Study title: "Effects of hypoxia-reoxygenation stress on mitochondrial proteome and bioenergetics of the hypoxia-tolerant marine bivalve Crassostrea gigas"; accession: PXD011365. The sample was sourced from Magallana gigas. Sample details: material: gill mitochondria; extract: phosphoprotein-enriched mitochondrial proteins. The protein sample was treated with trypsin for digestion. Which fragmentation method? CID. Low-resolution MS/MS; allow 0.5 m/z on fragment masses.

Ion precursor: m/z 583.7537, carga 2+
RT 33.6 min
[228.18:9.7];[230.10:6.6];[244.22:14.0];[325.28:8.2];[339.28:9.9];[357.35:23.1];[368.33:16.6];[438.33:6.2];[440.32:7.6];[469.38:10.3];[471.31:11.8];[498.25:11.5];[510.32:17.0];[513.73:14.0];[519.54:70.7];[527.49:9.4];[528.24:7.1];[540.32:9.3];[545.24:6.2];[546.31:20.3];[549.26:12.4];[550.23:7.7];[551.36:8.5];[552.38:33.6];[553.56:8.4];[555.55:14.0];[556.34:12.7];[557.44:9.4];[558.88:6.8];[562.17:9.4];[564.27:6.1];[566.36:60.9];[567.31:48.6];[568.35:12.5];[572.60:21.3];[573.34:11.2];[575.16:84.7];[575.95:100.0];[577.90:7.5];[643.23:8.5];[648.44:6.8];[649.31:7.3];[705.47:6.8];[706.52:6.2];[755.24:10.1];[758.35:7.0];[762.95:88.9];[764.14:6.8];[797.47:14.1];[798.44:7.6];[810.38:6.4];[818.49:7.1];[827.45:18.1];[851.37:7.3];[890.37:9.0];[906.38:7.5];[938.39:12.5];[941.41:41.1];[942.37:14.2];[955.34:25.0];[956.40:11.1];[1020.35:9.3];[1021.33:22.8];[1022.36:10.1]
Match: NDSSDEKLMQ (80%)
Neutral mass: 1165.493 Da
Peak identities: 575.16 -> parent-H2O^2, 519.54 -> y4, 469.38 -> y8^2, 758.35 -> b7-H2O, 230.10 -> b2